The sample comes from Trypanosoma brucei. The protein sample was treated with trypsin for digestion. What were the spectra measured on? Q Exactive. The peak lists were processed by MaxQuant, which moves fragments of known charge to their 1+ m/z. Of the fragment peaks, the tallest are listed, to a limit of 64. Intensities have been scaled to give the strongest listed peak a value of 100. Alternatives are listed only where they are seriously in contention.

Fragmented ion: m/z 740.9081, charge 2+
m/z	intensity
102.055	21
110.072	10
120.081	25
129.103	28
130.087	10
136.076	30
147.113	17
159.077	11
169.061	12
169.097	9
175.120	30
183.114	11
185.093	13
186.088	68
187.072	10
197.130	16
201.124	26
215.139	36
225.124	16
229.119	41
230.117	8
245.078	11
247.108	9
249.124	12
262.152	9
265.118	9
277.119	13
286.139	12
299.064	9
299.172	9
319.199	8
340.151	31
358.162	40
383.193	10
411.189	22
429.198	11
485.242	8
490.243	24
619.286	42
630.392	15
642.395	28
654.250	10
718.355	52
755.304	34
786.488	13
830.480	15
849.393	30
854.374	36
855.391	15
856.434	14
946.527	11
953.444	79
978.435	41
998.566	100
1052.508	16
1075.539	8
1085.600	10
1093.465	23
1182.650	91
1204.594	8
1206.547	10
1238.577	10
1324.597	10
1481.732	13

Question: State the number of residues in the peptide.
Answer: Residues: 15.

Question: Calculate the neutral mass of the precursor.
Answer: First m/z − 1.00728, then × 2: 1479.802 Da.

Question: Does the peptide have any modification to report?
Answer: No modifications to list.

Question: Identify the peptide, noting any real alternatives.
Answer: GQLPSPASTPGILSR
Confidence: secure

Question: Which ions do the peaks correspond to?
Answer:
169.06 b2-NH3
175.12 y1
186.09 b2
262.15 y2
286.14 int. STP
299.17 b3
642.40 y6
830.48 y8
998.57 y10
1085.60 y11
1182.65 y12

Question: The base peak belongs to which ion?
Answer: At m/z 998.566: y10, corresponding to the last 10 residues (PASTPGILSR), charge 1+.

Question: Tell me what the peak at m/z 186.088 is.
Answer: At m/z 186.088: b2, corresponding to the first 2 residues (GQ), charge 1+.